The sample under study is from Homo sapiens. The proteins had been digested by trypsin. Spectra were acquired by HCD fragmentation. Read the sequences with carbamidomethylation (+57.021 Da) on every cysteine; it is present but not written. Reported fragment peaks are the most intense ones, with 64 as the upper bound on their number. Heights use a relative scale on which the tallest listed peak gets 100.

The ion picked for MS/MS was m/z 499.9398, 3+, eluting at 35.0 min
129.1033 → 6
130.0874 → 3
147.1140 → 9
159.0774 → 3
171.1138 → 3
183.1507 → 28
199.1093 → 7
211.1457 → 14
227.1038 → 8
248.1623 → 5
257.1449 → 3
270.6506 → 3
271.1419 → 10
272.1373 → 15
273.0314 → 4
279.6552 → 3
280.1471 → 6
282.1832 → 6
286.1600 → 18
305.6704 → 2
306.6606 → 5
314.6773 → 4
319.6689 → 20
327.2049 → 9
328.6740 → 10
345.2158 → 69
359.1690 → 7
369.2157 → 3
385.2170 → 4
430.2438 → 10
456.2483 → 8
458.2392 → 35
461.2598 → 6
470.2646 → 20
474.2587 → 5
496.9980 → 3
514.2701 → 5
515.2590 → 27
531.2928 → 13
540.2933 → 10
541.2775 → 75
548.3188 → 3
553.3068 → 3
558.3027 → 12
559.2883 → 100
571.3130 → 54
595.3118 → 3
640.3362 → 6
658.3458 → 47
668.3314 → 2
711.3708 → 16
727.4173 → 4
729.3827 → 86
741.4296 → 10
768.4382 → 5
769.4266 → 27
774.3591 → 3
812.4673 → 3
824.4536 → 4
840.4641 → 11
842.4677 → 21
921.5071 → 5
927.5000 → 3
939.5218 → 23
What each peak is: y1 +K 147.1140, y2 +T 248.1623, y3 +P 345.2158, y4 +E 474.2587, y5 +P 571.3130, y5^2 286.1600, y6 +S 658.3458, y7 +A 729.3827, y8 +L 842.4677, y9 +P 939.5218, y9^2 470.2646, b2 +RN(+0.98) 272.1373, b3 +S 359.1690, b4 +V 458.2392, b5 +T 559.2883, b5^2 280.1471, b6^2 +P 328.6740, b7 +L 769.4266, b7^2 385.2170, b8 +A 840.4641, b9 +S 927.5000, y1-H2O 129.1033, y1-NH3 130.0874, y3-H2O 327.2049, y4-H2O 456.2483, y5-H2O 553.3068, y6-H2O 640.3362, y7-H2O 711.3708, y8-H2O 824.4536, y9-H2O 921.5071, y9-H2O^2 461.2598, b5-H2O 541.2775, b5-H2O^2 271.1419, b6-H2O^2 319.6689, a4 430.2438, a5 531.2928, a7 741.4296, a8 812.4673, internal-AS 159.0774, internal-TP-CO 171.1138, internal-PL-CO 183.1507, internal-TP 199.1093, internal-PL 211.1457, internal-PE 227.1038, internal-PLA 282.1832, internal-PLAS 369.2157, internal-PLASPE 595.3118
Candidate: RN(+0.98)SVTPLASPEPTK (99%)
Share of listed intensity explained: 90%
Species: Homo sapiens
Neutral mass: 1496.798 Da